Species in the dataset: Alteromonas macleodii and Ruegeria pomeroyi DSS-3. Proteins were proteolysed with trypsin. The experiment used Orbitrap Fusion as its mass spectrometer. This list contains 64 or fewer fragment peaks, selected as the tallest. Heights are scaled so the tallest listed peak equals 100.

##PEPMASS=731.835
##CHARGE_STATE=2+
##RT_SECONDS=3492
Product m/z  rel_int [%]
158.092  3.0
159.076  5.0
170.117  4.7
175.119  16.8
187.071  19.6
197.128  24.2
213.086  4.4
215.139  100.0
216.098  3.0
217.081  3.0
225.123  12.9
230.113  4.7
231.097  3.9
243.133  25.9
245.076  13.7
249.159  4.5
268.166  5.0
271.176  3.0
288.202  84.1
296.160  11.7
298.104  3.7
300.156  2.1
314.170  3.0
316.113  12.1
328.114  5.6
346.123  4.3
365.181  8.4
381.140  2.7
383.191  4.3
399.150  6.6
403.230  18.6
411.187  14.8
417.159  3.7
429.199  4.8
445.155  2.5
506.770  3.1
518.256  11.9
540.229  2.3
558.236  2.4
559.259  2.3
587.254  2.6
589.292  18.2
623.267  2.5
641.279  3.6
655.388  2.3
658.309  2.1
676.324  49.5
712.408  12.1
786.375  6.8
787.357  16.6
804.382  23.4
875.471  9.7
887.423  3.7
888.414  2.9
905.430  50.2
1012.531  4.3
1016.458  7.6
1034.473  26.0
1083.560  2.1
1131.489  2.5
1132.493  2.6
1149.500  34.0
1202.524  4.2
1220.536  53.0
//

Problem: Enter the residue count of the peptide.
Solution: Peptide length = 13 residues.

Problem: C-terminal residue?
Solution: That is arginine (R).

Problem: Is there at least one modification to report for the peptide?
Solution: No reportable modification.

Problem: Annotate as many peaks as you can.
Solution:
158.092	y1-17
159.076	internal SA
175.119	y1
187.071	internal AD
213.086	internal ET-18
215.139	a2
216.098	internal QS
217.081	internal DE-28
225.123	b2-18
230.113	internal TQ
231.097	internal ET
243.133	b2
245.076	internal DE
271.176	y2-17
288.202	y2
296.160	b3-18
298.104	internal ADE-18
300.156	internal IAD
314.170	b3
316.113	internal ADE
328.114	internal DET-18
346.123	internal DET
403.230	y3
411.187	b4-18
417.159	internal ADET
429.199	b4
518.256	y4
540.229	b5-18
558.236	b5
589.292	y5
641.279	b6-18
658.309	y6-18
676.324	y6
786.375	y7-18
804.382	y7
887.423	y8-18
905.430	y8
1016.458	y9-18
1034.473	y9
1131.489	y10-18
1132.493	y10-18 iso1
1149.500	y10
1202.524	y11-18
1220.536	y11

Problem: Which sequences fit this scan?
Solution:
#1 EIADETQSADDLR (0.99)